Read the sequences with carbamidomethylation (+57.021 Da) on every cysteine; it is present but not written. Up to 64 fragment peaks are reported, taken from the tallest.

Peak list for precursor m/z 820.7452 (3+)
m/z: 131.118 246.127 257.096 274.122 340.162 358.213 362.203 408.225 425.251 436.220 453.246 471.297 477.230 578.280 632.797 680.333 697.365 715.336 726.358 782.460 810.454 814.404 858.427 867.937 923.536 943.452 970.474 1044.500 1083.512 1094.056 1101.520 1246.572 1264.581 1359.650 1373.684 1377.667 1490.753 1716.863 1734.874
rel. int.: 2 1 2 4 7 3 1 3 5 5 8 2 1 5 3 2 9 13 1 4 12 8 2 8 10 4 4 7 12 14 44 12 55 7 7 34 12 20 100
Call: LCPGGQLPFLLYGTEVHTDTNK [firm]
PTMs: only the fixed ones
Chemical formula: C110H170N28O34S
Theoretical neutral mass: 2459.2155 Da
Mass error: -0.7 ppm
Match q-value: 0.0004
From protein: Chloride intracellular channel protein 1 (CLIC1, O00299)
Order not fixed by the main ion series: L1-C2, P3-L7, P8-F9, T20-K22
Marked peaks: a2 at 246.127 | b2 at 274.122 | internal PGGQ at 340.162 | internal LPF at 358.213 | y3 at 362.203 | internal PGGQL at 453.246 | internal LPFL at 471.297 | y4 at 477.230 | y5 at 578.280 | y11(2+) at 632.797 | y12-18(2+) at 680.333 | y6 at 715.336 | b7 at 726.358 | y7 at 814.404 | y15(2+) at 867.937 | y8 at 943.452 | b9 at 970.474 | y9 at 1044.500 | y10-18 at 1083.512 | y20(2+) at 1094.056 | y10 at 1101.520 | y11-18 at 1246.572 | y11 at 1264.581 | y12-18 at 1359.650 | y12 at 1377.667 | y13 at 1490.753 | y15-18 at 1716.863 | y15 at 1734.874

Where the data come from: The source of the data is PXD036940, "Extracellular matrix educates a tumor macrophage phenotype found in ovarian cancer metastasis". The sample originates from Homo sapiens. Conditions of this sample: clinical group: ovarian cancer metastasis; extract: ECM enrichment, urea solubilization, trypsin digest. Protease: trypsin. Mass spectrometer: Q Exactive.